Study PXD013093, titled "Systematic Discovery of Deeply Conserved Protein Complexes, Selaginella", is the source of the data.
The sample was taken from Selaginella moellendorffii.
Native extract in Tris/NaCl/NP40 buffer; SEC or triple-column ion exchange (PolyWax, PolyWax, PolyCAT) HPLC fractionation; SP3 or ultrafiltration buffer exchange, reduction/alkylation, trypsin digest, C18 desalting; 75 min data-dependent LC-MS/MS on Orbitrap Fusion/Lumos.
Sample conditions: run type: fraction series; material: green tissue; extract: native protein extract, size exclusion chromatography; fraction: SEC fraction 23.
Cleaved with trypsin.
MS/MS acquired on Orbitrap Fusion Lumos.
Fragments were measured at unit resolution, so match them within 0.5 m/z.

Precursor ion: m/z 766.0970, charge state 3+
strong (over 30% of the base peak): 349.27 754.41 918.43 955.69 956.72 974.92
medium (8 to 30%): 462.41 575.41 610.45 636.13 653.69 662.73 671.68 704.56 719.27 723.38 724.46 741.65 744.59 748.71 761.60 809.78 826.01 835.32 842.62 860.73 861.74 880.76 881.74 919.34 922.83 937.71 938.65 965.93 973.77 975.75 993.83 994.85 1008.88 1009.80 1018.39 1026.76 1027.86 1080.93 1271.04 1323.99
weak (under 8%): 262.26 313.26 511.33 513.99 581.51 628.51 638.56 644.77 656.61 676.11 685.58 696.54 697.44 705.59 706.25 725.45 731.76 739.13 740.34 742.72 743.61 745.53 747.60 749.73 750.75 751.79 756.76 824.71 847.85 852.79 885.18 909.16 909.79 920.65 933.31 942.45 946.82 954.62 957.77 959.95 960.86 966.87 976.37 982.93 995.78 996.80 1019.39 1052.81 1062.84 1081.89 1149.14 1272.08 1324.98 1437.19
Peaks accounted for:
  262.26 y2+
  349.27 y3+
  462.41 y4+
  575.41 y5+
  704.56 y6+
  761.60 y7+
  860.73 y8+
  973.77 y9+
  1271.04 y12+
  636.13 y12++
  671.68 y13++
  835.32 y16++
  942.45 y18++
  628.51 b6+
  741.65 b7+
  955.69 b9+
  1026.76 b10+
  1323.99 b13+
  918.43 b18++
  974.92 b19++
  743.61 y7-H2O+
  744.59 y7-NH3+
  511.33 b5-H2O+
  610.45 b6-H2O+
  937.71 b9-H2O+
  653.69 b13-H2O++
  965.93 b19-H2O++
  662.73 b13++ or y13-H2O++
  719.27 b14++ or y14-H2O++
  842.62 b8+ or y8-H2O+
  1018.39 b20++ or y20-H2O++
  705.59 y6+ isotope
  742.72 b7+ isotope
  745.53 y7-NH3+ isotope
  956.72 b9+ isotope
  1027.86 b10+ isotope
  1272.08 y12+ isotope
  1324.98 b13+ isotope
Best match: ENGLDVITIAPSLIVGELLSSR
Estimated probability: 99%
Could also be: nothing close
Molecular formula: C101H174N26O34 | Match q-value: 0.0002 | Neutral mass: 2295.269 Da | Order taken from the database: E1-L4, D5-V6, T8-I9, P11-L13, S21-R22